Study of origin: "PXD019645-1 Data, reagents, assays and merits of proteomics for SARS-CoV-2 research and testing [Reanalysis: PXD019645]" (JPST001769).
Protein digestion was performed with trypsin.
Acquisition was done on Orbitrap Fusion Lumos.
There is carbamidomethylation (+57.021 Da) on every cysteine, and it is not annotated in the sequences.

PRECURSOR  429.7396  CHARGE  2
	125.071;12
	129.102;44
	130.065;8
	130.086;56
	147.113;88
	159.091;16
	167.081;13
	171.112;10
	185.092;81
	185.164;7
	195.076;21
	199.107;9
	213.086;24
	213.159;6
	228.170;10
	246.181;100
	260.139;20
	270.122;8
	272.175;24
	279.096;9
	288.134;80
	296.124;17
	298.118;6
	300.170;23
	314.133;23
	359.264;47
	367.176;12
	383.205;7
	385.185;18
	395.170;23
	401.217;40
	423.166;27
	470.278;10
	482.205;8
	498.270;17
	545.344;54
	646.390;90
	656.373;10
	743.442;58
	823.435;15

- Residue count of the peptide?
  Length: 7 residues.

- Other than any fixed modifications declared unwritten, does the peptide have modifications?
  None to report.

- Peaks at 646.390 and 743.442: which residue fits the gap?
  With a residue mass of 97.053, proline (P) matches the gap of 97.052.

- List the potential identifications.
  DPTWIVK
Estimated probability: 99%

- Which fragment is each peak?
    129.102 y1-H2O+
  130.086 y1-NH3+
  147.113 y1+
  159.091 immonium W
  171.112 internal-PT-CO
  185.092 a2+
  185.164 internal-IV-CO
  195.076 b2-H2O+
  199.107 internal-PT
  213.086 b2+
  213.159 internal-IV
  228.170 y2-H2O+
  246.181 y2+
  260.139 internal-TW-CO
  270.122 internal-TW-H2O
  272.175 internal-WI-CO
  288.134 internal-TW
  296.124 b3-H2O+
  300.170 internal-WI
  314.133 b3+
  359.264 y3+
  367.176 internal-PTW-H2O
  383.205 internal-TWI-H2O
  385.185 internal-PTW
  401.217 internal-TWI
  482.205 b4-H2O+
  498.270 internal-PTWI
  545.344 y4+
  646.390 y5+
  743.442 y6+